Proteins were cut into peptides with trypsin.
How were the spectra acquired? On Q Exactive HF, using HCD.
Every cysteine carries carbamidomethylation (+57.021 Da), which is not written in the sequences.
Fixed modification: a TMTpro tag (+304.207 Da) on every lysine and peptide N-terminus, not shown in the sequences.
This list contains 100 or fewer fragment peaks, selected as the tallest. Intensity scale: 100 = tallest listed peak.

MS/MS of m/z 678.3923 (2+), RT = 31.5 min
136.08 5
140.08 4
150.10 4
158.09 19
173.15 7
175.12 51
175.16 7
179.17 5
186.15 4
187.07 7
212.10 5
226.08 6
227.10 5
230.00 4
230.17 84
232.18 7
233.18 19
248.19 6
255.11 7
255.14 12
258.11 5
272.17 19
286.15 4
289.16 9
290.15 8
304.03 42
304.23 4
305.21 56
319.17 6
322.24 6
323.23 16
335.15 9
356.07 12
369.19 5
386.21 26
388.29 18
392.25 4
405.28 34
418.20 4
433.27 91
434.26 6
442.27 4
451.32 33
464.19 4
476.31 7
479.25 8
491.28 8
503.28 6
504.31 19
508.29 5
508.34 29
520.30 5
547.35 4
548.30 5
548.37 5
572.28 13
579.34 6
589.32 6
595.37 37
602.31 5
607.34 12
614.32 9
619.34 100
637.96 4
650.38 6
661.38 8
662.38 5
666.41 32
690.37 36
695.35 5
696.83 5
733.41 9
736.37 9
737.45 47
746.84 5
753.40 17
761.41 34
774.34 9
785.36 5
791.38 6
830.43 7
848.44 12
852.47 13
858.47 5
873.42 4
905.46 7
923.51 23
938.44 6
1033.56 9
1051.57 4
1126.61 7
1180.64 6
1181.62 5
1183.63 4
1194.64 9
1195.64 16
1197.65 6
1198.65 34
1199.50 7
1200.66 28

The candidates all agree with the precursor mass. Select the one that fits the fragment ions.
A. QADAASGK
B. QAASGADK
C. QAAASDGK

Candidate A, QADAASGK. Matching the b and y ions to the spectrum gives 14 for A, 7 for B and 9 for C.

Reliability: almost certain
Peaks accounted for: {"int(ADA)": 258.11, "tag ion": 305.21, "a1": 405.28, "b1": 433.27, "y1": 451.32, "a2": 476.31, "b2": 504.31, "y2": 508.34, "y3": 595.37, "b3-NH3": 602.31, "b3": 619.34, "a4": 662.38, "y4": 666.41, "b4": 690.37, "a5": 733.41, "y5": 737.45, "b5": 761.41, "b6-H2O": 830.43, "b6": 848.44, "y6": 852.47, "b7": 905.46, "y7": 923.51}